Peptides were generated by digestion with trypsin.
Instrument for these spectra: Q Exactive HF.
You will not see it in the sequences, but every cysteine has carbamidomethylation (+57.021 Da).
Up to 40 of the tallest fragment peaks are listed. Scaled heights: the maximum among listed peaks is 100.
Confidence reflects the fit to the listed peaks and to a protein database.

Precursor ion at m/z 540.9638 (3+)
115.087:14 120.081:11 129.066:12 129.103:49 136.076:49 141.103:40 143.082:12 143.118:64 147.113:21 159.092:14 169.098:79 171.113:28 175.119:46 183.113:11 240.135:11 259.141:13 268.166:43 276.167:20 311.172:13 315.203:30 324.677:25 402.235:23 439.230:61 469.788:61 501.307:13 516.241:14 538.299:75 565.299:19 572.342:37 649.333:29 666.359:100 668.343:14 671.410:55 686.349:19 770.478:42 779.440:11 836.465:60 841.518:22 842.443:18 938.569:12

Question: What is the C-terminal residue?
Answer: Arginine (R).

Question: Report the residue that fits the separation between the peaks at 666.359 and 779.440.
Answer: Observed 113.081, residue mass 113.084, matched to leucine or isoleucine (L/I).

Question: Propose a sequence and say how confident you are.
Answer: AVKNADSVGIQVYTR (confidence 0.99)

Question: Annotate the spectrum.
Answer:
136.08: Imm-Y
141.10: b3-H2O++
143.12: a2
171.11: b2
175.12: y1
259.14: y2-NH3
276.17: y2
324.68: y5-H2O++
439.23: y3
538.30: y4
649.33: y5-NH3
666.36: y5
668.34: b7-H2O
686.35: b7
779.44: y6
836.47: y7
842.44: b9

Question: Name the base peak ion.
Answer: The signal at m/z 666.359 corresponds to y5, namely the last 5 residues (QVYTR), charge 1+.

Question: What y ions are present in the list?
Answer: y1, y2, y3, y4, y5, y6 and y7.

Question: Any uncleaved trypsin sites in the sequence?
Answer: 1, located after K3.

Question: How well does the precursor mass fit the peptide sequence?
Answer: The error is +4.0 ppm relative to the theoretical m/z of 540.9616.